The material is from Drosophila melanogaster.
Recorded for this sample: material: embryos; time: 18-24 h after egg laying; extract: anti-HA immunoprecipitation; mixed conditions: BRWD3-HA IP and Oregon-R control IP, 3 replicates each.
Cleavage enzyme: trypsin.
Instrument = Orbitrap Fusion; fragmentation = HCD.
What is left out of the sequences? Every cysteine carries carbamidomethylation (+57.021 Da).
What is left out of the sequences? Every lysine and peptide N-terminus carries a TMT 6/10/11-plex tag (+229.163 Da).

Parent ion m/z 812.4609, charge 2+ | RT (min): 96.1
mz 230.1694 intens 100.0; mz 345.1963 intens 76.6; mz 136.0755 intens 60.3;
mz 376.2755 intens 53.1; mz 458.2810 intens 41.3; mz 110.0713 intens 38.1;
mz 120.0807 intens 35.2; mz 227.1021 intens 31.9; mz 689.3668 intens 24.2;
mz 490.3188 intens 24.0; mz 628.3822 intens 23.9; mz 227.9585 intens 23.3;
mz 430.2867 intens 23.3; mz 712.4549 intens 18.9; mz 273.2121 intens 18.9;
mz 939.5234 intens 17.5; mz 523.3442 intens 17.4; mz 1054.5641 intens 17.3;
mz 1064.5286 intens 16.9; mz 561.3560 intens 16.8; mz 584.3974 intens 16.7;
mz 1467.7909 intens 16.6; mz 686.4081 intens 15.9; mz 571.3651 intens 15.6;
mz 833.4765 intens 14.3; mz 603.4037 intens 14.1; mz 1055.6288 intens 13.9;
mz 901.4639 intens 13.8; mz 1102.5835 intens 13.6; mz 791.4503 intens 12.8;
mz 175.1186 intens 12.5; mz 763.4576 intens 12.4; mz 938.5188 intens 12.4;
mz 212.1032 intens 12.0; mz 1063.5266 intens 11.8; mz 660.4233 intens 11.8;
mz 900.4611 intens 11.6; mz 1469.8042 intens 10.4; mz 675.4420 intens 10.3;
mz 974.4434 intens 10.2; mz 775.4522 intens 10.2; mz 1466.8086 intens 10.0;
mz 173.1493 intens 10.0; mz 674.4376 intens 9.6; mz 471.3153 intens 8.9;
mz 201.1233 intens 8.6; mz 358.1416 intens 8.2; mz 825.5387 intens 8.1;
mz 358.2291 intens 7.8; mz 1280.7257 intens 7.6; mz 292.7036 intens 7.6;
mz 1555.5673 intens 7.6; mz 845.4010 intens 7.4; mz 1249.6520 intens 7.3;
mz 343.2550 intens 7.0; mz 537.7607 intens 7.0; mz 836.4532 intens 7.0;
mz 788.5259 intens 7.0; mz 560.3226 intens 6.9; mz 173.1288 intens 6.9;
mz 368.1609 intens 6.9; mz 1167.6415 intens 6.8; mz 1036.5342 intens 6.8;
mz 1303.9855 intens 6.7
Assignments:
120.08	immonium F
136.08	immonium Y
230.17	whole tag
345.20	b1+
368.16	int(GYF)
376.28	y1+
430.29	a2+
458.28	b2+
523.34	y2+
571.37	b3+
628.38	b4+
686.41	y3+
763.46	a5+
791.45	b5+
833.48	y4+
938.52	b6+
1036.53	y6-NH3+
Top candidate: DILGYFYFK - 99%
Modifications: only the fixed ones
Explained intensity: 47%
Cleavages seen: 8 of 8
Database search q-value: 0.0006
Species: Drosophila melanogaster
Neutral mass: 1622.907 Da
Order not shown by the fragments: none